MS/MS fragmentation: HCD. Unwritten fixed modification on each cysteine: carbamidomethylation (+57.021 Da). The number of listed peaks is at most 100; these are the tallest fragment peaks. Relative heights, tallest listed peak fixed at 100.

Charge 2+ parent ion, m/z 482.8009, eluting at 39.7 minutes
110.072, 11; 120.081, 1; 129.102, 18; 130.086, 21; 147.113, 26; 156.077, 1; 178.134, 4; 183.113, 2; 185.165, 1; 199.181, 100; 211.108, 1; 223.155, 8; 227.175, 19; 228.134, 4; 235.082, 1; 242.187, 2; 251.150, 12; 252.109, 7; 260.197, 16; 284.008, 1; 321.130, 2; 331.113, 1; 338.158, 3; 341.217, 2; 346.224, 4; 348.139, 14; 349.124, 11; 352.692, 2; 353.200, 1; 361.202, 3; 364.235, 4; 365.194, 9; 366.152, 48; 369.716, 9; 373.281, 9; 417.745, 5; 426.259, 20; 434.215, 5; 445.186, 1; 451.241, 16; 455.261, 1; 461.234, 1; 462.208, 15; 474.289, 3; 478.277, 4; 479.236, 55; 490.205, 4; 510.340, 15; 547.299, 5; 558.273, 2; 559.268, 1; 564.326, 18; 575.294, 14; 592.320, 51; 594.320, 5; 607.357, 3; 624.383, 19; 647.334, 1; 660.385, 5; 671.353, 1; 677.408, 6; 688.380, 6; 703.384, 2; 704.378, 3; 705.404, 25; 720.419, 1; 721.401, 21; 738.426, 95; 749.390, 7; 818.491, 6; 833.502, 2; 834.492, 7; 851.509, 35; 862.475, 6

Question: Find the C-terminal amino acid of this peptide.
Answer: That is lysine (K).

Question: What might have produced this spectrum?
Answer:
1. LLNNHILK: 99%

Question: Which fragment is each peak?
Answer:
110.07	imm(H)
129.10	y1-H2O
130.09	y1-NH3
147.11	y1
199.18	a2
223.16	int(HI-CO)
227.18	b2
228.13	int(LN)
242.19	y2-H2O
251.15	int(HI)
252.11	int(NH)
260.20	y2
341.22	b3
361.20	y6-NH3++
364.24	int(HIL)
365.19	int(NHI)
366.15	int(NNH)
369.72	y6++
373.28	y3
417.75	y7-NH3++
426.26	y7++
455.26	b4
474.29	precursor-NH3++
478.28	int(NHIL)
479.24	int(LNNH)
510.34	y4
564.33	a5
575.29	b5-NH3
592.32	b5
607.36	y5-NH3
624.38	y5
677.41	a6
688.38	b6-NH3
705.40	b6
721.40	y6-NH3
738.43	y6
818.49	b7
851.51	y7